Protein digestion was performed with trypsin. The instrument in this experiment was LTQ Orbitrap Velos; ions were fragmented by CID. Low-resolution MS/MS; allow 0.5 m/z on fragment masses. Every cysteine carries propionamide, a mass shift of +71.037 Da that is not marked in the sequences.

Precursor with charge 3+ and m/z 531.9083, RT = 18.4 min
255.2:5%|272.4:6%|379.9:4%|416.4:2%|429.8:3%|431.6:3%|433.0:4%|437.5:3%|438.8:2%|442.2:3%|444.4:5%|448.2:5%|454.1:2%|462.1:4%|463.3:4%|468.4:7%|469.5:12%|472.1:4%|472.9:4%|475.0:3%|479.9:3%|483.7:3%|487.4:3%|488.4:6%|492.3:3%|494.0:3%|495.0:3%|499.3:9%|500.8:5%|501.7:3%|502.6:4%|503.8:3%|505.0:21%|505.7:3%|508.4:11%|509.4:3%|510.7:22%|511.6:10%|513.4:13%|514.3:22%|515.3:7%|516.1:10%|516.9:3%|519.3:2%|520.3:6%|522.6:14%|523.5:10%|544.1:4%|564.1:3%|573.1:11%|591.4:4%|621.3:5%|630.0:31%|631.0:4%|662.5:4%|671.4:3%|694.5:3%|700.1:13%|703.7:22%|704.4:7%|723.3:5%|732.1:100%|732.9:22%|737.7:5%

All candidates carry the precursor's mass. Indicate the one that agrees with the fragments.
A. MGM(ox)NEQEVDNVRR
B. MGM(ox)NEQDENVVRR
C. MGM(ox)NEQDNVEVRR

Candidate A, MGM(ox)NEQEVDNVRR. Per candidate, the matched b and y ions number 9 for A, 6 for B and 6 for C.

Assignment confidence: 98%
Interpreted peaks:
* 508.4 = y8++
* 573.1 = y9++
* 630.0 = y10++
* 703.7 = y11++
* 469.5 = y11+++
* 732.1 = y12++
* 499.3 = y8-H2O++